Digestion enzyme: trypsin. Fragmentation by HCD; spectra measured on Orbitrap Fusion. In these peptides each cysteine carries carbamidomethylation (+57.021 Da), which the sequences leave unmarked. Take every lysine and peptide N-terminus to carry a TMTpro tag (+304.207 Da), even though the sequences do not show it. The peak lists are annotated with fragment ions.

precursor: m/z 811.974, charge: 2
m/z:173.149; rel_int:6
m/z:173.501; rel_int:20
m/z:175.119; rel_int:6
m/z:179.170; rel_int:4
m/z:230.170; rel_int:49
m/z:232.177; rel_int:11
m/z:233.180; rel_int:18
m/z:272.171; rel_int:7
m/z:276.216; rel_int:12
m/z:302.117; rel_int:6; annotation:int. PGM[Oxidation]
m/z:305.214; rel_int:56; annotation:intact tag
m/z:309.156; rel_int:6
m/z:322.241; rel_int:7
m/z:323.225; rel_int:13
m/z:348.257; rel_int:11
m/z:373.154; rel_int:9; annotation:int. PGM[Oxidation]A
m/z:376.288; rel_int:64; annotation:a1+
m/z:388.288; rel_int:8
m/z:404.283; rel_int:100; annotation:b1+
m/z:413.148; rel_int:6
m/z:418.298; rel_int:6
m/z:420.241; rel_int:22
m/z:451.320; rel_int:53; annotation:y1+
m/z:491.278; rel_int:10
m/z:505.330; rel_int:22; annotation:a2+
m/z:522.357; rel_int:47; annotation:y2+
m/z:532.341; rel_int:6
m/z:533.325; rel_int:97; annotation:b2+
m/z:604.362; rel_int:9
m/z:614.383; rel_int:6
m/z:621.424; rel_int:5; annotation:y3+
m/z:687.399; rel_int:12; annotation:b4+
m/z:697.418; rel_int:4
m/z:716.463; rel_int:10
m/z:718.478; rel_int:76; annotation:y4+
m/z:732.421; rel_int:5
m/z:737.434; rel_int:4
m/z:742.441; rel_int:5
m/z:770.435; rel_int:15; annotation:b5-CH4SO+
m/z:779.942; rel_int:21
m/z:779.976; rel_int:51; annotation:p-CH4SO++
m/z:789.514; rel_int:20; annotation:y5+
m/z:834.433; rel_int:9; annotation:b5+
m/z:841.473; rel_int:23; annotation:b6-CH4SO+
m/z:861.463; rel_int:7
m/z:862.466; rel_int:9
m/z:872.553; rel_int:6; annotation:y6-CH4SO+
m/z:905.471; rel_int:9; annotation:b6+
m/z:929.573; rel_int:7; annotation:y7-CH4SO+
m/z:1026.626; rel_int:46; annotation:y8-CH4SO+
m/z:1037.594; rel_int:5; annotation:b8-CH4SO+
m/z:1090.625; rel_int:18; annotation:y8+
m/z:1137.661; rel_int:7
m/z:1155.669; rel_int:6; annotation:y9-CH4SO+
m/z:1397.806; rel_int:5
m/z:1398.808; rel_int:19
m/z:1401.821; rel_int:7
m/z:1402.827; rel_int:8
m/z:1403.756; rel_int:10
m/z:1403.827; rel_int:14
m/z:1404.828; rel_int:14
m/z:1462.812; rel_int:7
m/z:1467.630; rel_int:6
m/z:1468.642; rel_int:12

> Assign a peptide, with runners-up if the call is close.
{"VEPGM[Oxidation]APVAK": "99%"}

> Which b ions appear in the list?
b1, b2, b4, b5 and b6.

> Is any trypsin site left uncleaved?
Zero.

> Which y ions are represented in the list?
y1, y2, y3, y4, y5 and y8.

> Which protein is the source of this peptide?
Alpha-1-macroglobulin (A1m, Q63041), residues 529 to 538 (not unique: other genes encoding it, 1).